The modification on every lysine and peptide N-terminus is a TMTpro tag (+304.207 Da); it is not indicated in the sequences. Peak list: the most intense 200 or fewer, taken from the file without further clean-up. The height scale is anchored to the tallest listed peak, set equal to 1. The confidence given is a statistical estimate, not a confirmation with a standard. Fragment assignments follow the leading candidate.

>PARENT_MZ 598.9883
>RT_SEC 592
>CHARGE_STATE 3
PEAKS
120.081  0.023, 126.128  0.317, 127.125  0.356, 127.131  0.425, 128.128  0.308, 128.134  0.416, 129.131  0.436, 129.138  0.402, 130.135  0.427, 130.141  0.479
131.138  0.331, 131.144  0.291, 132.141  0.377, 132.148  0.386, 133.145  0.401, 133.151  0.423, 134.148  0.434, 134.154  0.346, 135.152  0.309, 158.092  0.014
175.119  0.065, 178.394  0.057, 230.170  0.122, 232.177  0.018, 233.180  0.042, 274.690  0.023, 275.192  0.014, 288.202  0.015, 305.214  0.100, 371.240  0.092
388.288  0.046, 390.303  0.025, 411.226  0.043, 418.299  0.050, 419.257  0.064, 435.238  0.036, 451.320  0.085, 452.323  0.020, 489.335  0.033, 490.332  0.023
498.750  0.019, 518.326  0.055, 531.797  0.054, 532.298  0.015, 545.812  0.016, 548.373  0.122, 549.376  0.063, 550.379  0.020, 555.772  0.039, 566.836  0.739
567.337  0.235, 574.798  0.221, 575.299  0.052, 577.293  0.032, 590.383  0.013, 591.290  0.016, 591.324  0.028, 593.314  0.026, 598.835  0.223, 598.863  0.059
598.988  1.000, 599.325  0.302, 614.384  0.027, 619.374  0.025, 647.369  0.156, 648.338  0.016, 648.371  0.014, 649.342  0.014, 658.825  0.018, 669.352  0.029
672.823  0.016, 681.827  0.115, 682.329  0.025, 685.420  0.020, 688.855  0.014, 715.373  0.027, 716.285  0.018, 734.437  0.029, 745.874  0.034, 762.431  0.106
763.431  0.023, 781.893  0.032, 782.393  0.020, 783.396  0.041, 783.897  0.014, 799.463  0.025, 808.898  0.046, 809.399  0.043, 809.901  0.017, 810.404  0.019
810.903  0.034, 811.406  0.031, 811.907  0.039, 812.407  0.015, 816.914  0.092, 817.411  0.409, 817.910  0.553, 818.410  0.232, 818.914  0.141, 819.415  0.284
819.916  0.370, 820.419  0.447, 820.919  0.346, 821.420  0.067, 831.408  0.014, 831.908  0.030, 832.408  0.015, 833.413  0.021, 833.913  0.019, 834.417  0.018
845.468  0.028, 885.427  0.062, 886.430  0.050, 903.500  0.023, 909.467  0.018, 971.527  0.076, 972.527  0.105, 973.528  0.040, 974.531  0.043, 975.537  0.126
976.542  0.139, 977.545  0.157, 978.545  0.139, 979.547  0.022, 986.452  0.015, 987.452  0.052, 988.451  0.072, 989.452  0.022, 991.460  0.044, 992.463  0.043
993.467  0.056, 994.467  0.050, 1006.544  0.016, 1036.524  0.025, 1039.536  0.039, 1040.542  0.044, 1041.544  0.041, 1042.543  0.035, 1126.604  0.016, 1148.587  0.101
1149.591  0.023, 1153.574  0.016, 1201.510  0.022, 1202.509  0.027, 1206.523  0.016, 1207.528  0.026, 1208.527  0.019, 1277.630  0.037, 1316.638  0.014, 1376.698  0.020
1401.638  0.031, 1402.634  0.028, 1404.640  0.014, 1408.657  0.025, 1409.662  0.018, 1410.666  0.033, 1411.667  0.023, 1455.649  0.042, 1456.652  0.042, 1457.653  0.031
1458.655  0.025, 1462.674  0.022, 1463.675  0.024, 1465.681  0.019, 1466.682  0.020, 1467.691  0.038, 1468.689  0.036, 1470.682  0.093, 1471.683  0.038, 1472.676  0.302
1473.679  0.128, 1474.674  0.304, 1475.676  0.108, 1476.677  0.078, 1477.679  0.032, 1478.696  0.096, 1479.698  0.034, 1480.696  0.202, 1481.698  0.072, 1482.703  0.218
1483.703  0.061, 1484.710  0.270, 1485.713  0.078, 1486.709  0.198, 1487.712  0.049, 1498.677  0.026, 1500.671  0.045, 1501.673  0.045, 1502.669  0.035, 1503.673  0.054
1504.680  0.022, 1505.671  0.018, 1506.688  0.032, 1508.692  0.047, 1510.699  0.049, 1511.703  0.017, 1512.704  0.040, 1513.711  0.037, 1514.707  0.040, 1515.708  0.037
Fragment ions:
126.13	reporter
127.13	reporter
127.13	reporter
128.13	reporter
128.13	reporter
129.13	reporter
129.14	reporter
130.14	reporter
130.14	reporter
131.14	reporter
131.14	reporter
132.14	reporter
132.15	reporter
133.15	reporter
133.15	reporter
134.15	reporter
134.15	reporter
135.15	reporter
305.21	tag ion
419.26	b1
451.32	y1
452.32	y1 isotope
490.33	a2
518.33	b2
574.80	y7^2
575.30	y7^2 isotope
593.31	precursor-NH3^3
598.99	precursor^3
599.33	precursor^3 isotope
614.38	y2
619.37	a3
647.37	b3
648.37	b3 isotope
685.42	y3
688.86	y9^2
799.46	y4
845.47	b5
1148.59	y7
1149.59	y7 isotope
1277.63	y8
1376.70	y9
Likeliest peptide: NVEPTENAYK and a sodium ion in place of a proton (+21.982 Da), position not fixed by the fragments (40%)
Measured neutral mass: 1793.943 Da

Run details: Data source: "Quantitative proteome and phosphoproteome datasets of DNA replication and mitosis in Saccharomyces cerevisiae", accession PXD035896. The sample comes from Saccharomyces cerevisiae. The sample: strain: W303; material: cells; genotype: wild type; medium: YEPD (yeast extract, peptone, glucose); method: TMT isobaric labelling. Cleavage enzyme: trypsin. Ions fragmented via HCD.